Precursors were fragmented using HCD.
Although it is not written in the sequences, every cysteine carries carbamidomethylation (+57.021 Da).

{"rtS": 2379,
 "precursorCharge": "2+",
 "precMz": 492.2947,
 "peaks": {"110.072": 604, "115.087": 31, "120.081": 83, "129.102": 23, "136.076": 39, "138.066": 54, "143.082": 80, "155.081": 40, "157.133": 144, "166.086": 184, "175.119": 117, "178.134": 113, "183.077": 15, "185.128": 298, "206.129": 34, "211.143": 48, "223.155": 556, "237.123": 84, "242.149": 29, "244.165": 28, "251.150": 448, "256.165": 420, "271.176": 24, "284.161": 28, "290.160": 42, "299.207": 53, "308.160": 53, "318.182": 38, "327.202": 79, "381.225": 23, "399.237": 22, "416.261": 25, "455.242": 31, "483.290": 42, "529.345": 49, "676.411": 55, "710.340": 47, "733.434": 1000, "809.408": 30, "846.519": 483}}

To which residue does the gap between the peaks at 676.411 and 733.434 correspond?
Measured gap 57.023 versus residue mass 57.021: a match to glycine (G).

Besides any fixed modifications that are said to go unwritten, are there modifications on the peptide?
Modifications to report: none.

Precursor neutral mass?
982.575 Da, obtained as 2 × (m/z − 1.00728).

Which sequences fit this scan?
HLGFIQIR
Match probability: 99%

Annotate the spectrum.
imm. H (110.072) | imm. F (120.081) | y(1) (175.119) | a(2) (223.155) | internal-IQ (242.149) | b(2) (251.150) | y(2)-NH3 (271.176) | b(3)-H2O (290.160) | internal-LGF (318.182) | y(3)-NH3 (399.237) | y(3) (416.261) | b(4) (455.242) | prec-H2O++ (483.290) | y(4) (529.345) | y(5) (676.411) | y(6) (733.434) | y(7) (846.519)

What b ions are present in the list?
b2 and b4.

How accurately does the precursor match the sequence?
That is an error of +3.7 ppm, since the calculated m/z is 492.2929.